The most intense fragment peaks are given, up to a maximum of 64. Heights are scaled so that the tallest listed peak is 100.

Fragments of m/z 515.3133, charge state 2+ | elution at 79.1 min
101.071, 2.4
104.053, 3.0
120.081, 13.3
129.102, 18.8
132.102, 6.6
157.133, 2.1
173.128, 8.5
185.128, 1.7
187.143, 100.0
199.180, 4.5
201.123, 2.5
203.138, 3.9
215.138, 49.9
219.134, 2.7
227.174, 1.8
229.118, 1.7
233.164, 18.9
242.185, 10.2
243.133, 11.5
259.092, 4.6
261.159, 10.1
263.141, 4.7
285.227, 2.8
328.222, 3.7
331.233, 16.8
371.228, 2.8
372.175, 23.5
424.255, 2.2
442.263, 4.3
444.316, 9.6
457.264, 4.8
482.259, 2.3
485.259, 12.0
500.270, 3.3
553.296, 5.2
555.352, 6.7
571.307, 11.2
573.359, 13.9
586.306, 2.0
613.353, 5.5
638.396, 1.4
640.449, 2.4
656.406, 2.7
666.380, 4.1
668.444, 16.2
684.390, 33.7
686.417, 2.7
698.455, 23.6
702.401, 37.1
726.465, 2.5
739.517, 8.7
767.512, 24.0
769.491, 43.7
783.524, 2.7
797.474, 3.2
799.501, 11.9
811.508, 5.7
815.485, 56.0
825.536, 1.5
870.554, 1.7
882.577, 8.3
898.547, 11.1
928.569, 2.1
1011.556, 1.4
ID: TLIEELKAL
Estimated probability: 0.50
Other possibilities: TLLEEIKAL [0.50]
Fragment assignments for the first candidate:
  187.143 a2
  815.485 y7
  215.138 b2
  702.401 y6
  684.390 y6-18
  372.175 int IEE
  331.233 y3
  573.359 y5
  485.259 int LIEE
  243.133 int IE
  242.185 int LK
  444.316 y4
  555.352 y5-18
  132.102 y1
  457.264 b4
  259.092 int EE
  199.180 int LI-28
  442.263 int ELKA
  203.138 y2
  328.222 b3
  500.270 int EELK
  797.474 y7-18
  371.228 int ELK
  928.569 y8
  586.306 b5
  227.174 int LI
  185.128 y2-18

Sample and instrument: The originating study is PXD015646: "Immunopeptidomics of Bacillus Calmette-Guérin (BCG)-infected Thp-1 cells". Recorded for this sample: organism: Homo sapiens infected with Mycobacterium bovis BCG; strain: THP-1; material: macrophage-like cells (PMA-differentiated); treatment: infection with BCG-GFP; extract: HLA class I-bound peptides (W6/32 immunoprecipitation); fraction: pooled even HPLC fractions. Sample preparation did not include digestion with a protease. The instrument used was Orbitrap Fusion Lumos.